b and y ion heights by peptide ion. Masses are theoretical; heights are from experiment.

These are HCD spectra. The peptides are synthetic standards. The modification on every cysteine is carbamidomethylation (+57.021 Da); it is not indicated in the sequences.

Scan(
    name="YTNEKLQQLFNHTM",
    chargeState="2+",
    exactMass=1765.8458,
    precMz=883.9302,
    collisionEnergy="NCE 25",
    Mz=np.array([265.1183, 388.1649, 502.2079, 508.2038, 636.2988, 649.2762, 749.3828, 751.8746, 758.8808, 762.3604, 802.3985, 809.4046, 877.4414, 890.4189, 1005.5000, 1018.4775, 1118.5841, 1131.5615, 1259.6565, 1265.6525, 1379.6954]),
    rel_int=np.array([130, 522, 478, 348, 174, 435, 565, 609, 913, 348, 348, 1000, 522, 391, 217, 478, 348, 565, 261, 304, 304]),
    ann=["b2", "y3", "y4", "b4", "b5", "y5", "b6", "y12 2+", "b12 2+", "y6", "y13 2+", "b13 2+", "b7", "y7", "b8", "y8", "b9", "y9", "y10", "b10", "b11"]
)

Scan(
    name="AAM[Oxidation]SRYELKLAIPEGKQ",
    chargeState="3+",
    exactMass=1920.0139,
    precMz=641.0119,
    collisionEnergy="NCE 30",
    Mz=np.array([143.0815, 147.0764, 275.1714, 279.6477, 290.1169, 332.1928, 336.1898, 461.2354, 469.7237, 492.2979, 533.2501, 533.7711, 548.8398, 558.2882, 590.3132, 625.8317, 671.3723, 682.3738, 696.3134, 742.4094, 795.4214, 823.9322, 825.3560, 855.4935, 887.9797, 938.4400, 983.5884, 1066.5350, 1250.6561, 1363.7402]),
    rel_int=np.array([30, 310, 50, 50, 10, 140, 10, 30, 10, 40, 20, 80, 40, 1000, 230, 290, 150, 130, 20, 160, 70, 40, 190, 120, 110, 330, 10, 70, 20, 50]),
    ann=["b2", "y1", "y2", "y5 2+", "b3", "y3", "y6 2+", "y4", "b8 2+", "y9 2+", "b5", "b9 2+", "y10 2+", "y5", "b10 2+", "b11 2+", "y6", "b12 2+", "b6", "y7", "b14 2+", "b15 2+", "b7", "y8", "b16 2+", "b8", "y9", "b9", "b11", "b12"]
)

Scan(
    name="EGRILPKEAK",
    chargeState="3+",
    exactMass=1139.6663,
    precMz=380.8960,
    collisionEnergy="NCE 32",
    Mz=np.array([147.1128, 218.1499, 228.6319, 285.1739, 286.6738, 333.7003, 343.1725, 347.1925, 397.7478, 456.2565, 462.2691, 475.2875, 497.7876, 506.3191, 569.3406, 572.3402, 685.4243, 794.4883]),
    rel_int=np.array([390, 460, 30, 20, 310, 40, 1000, 450, 50, 690, 110, 460, 60, 70, 690, 670, 30, 70]),
    ann=["y1", "y2", "b4 2+", "b5 2+", "y5 2+", "b6 2+", "b3", "y3", "b7 2+", "b4", "b8 2+", "y4", "b9 2+", "y9 2+", "b5", "y5", "y6", "b7"]
)

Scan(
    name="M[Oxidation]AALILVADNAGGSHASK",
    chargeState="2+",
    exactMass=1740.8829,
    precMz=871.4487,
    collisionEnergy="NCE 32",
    Mz=np.array([147.1128, 219.0798, 234.1448, 290.1169, 305.1819, 403.2010, 442.2408, 516.2850, 529.2729, 586.2944, 613.8098, 629.3691, 643.3158, 714.3529, 728.4375, 762.4125, 828.3959, 943.4228, 1014.4599, 1099.5817, 1113.5283, 1226.6124, 1339.6964, 1452.7805, 1523.8176]),
    rel_int=np.array([30, 630, 50, 740, 40, 710, 130, 350, 50, 70, 20, 140, 190, 90, 50, 20, 290, 290, 770, 20, 740, 1000, 460, 200, 50]),
    ann=["y1", "b2", "y2", "b3", "y3", "b4", "y4", "b5", "y5", "y6", "y13 2+", "b6", "y7", "y8", "b7", "y16 2+", "y9", "y10", "y11", "b11", "y12", "y13", "y14", "y15", "y16"]
)

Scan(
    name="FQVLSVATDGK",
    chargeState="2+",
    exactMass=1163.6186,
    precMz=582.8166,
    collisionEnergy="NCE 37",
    Mz=np.array([147.1128, 204.1343, 276.1343, 319.1612, 375.2027, 420.2089, 491.2460, 590.3144, 677.3464, 790.4305, 889.4989]),
    rel_int=np.array([50, 290, 1000, 210, 140, 340, 380, 150, 320, 290, 270]),
    ann=["y1", "y2", "b2", "y3", "b3", "y4", "y5", "y6", "y7", "y8", "y9"]
)

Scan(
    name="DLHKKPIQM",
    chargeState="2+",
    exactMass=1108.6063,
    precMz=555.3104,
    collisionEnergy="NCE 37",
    Mz=np.array([150.0583, 229.1183, 278.1169, 311.6872, 360.2136, 366.1772, 391.2010, 416.7556, 441.2549, 480.7849, 488.2537, 494.2722, 497.7970, 616.3487, 622.3671, 719.4199, 744.4437, 832.5040, 881.5026]),
    rel_int=np.array([310, 80, 360, 60, 50, 1000, 40, 180, 650, 160, 490, 450, 70, 350, 230, 90, 480, 160, 150]),
    ann=["y1", "b2", "y2", "b5 2+", "b6 2+", "b3", "y3", "b7 2+", "y7 2+", "b8 2+", "y4", "b4", "y8 2+", "y5", "b5", "b6", "y6", "b7", "y7"]
)

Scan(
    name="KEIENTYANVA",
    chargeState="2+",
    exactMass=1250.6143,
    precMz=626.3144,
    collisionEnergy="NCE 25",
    Mz=np.array([189.1234, 303.1663, 358.1847, 371.2289, 374.2034, 439.7163, 475.2349, 500.2715, 532.2563, 537.2667, 581.7906, 614.3144, 715.3621, 878.4254, 949.4625, 1063.5055]),
    rel_int=np.array([130, 30, 10, 50, 20, 60, 140, 50, 220, 10, 430, 20, 110, 210, 300, 1000]),
    ann=["y2", "y3", "b6 2+", "b3", "y4", "b7 2+", "b8 2+", "b4", "b9 2+", "y5", "b10 2+", "b5", "b6", "b7", "b8", "b9"]
)

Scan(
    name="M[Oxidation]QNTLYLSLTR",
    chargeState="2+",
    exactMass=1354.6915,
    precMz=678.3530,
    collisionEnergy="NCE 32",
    Mz=np.array([175.1190, 276.1013, 276.1666, 389.2507, 390.1442, 476.2827, 491.1919, 589.3668, 604.2759, 752.4301, 767.3392, 865.5142, 966.5618, 1080.6047, 1208.6633]),
    rel_int=np.array([160, 440, 100, 130, 190, 510, 170, 550, 30, 1000, 20, 480, 500, 740, 80]),
    ann=["y1", "b2", "y2", "y3", "b3", "y4", "b4", "y5", "b5", "y6", "b6", "y7", "y8", "y9", "y10"]
)